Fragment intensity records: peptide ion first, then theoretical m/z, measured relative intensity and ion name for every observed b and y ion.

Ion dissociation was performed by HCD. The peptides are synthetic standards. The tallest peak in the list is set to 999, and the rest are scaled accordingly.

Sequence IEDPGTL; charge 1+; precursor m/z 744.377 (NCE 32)
132.102 20 y1
233.150 180 y2
243.134 80 b2
290.171 60 y3
358.161 170 b3
387.224 999 y4
502.251 170 y5
512.235 80 b5
613.283 130 b6

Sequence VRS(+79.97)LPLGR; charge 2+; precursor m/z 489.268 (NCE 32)
175.119 420 y1
232.140 120 y2
256.177 260 b2
345.224 70 y3
423.175 150 b3
439.734 140 y7++
442.277 999 y4
555.361 649 y5
722.360 80 y6
746.396 110 b6
803.418 80 b7

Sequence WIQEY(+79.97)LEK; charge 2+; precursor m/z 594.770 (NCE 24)
147.113 240 y1
276.155 80 y2
300.171 829 b2
389.239 70 y3
428.229 170 b3
445.189 180 y6++
501.731 80 y7++
557.272 40 b4
632.269 170 y4
761.312 509 y5
800.302 10 b5
889.370 999 y6
913.386 40 b6
1002.454 360 y7
1042.428 60 b7

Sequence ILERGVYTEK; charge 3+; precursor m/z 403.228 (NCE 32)
147.113 619 y1
227.175 50 b2
276.155 170 y2
377.203 170 y3
426.732 110 y7++
491.254 440 y8++
540.266 80 y4
547.796 999 y9++
569.341 20 b5
639.335 10 y5
668.409 40 b6
696.356 50 y6
831.472 10 b7

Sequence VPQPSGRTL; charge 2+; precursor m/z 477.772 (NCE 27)
197.128 100 b2
267.156 10 y5++
315.682 30 y6++
325.187 110 b3
379.711 30 y7++
428.238 789 y8++
446.272 20 y4
533.304 60 y5
630.357 999 y6
758.416 210 y7
855.468 50 y8

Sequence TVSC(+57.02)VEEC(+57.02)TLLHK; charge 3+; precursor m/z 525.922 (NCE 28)
147.113 60 y1
201.123 300 b2
284.172 70 y2
288.155 10 b3
397.256 50 y3
510.340 40 y4
515.255 30 y8++
564.790 70 y9++
611.388 50 y5
644.805 70 y10++
688.321 999 y11++
737.855 40 y12++
771.418 100 y6
900.461 140 y7
1029.503 190 y8
1128.572 140 y9

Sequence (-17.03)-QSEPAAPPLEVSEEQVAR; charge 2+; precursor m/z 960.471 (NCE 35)
175.119 110 y1
246.156 40 y2
328.114 40 b3
345.224 30 y3
425.167 589 b4
473.283 60 y4
496.204 310 b5
567.241 50 b6
602.326 110 y5
628.828 140 y11++
677.354 999 y12++
731.368 30 y6
818.400 170 y7
917.469 170 y8
1046.511 150 y9
1159.595 90 y10
1256.648 190 y11
1353.701 989 y12
1424.738 70 y13

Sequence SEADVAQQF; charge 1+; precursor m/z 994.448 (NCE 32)
166.086 200 y1
217.082 569 b2
288.119 300 b3
294.145 300 y2
403.146 999 b4
422.203 80 y3
493.241 30 y4
502.214 380 b5
573.251 230 b6
701.310 60 b7
829.369 30 b8

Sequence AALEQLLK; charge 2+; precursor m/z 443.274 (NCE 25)
143.081 390 b2
147.113 130 y1
256.166 60 b3
260.197 80 y2
372.237 410 y6++
373.281 50 y3
385.208 20 b4
407.755 60 y7++
501.340 180 y4
513.267 10 b5
626.351 40 b6
630.382 589 y5
739.435 20 b7
743.466 999 y6
814.503 180 y7

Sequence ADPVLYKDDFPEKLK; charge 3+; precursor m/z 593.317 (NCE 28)
147.113 64 y1
187.071 234 b2
260.197 64 y2
284.124 43 b3
307.697 170 y5++
381.231 128 y6++
383.193 43 b4
388.292 43 y3
438.745 43 y7++
496.258 43 y8++
517.334 43 y4
560.306 128 y9++
614.387 425 y5
641.838 319 y10++
698.380 999 y11++
747.914 404 y12++
761.456 128 y6
787.435 43 b7
796.440 999 y13++
853.954 64 y14++
876.483 64 y7
991.509 170 y8
1017.489 21 b9
1119.604 106 y9
1282.668 64 y10
1395.752 43 y11